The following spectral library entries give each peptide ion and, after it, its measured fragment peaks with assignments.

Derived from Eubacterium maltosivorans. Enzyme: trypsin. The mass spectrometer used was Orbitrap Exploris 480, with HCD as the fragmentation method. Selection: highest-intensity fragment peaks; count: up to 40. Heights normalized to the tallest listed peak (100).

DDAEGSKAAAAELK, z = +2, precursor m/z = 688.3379
945.5351; 100 "y10",
260.1971; 96 "y2",
129.1020; 87 "y1-H2O",
673.3811; 79 "y7",
573.3110; 77 "y12(2+)",
147.1125; 67 "y1",
231.0598; 66 "b2",
630.8256; 62 "y13(2+)",
302.1001; 60 "b3",
1116.4801; 51 "b12",
537.7943; 47 "y11(2+)",
137.3469; 38,
137.3315; 33,
564.3234; 31
Estimated confidence: 0.99